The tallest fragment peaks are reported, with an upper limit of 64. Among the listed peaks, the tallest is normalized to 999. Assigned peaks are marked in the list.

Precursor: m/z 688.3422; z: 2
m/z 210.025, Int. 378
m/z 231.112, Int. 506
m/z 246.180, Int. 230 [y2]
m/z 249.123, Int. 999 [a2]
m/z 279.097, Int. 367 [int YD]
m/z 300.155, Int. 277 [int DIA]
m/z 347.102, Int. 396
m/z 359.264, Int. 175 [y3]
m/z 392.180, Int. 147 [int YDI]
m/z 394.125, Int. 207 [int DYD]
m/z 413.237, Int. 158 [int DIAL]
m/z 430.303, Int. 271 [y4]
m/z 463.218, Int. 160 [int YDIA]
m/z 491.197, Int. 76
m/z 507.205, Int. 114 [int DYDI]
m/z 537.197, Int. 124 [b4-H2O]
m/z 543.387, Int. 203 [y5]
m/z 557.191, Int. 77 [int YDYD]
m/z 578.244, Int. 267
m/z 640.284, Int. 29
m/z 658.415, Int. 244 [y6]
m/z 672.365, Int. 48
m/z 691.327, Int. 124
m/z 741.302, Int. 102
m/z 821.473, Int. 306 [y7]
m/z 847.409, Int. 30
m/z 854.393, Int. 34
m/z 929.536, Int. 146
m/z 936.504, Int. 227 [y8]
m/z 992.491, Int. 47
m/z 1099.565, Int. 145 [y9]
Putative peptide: EFYDYDIALVK (prob. 0.99)
Modified residues: none; Molecular formula: C66H94N12O20; Backbone bonds with an ion: 8 of 10; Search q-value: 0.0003; From protein: C3/C5 convertase (si:ch1073-280e3.1, A0A1S3NRD5); Protein positions: 611-621; Neutral mass: 1374.670 Da; Residues whose order the peaks leave open: E1-F2, V10-K11

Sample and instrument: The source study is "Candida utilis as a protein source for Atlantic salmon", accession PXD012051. Species of origin: Salmo salar. The sample: material: blood plasma. Enzyme: trypsin. Recorded on Q Exactive.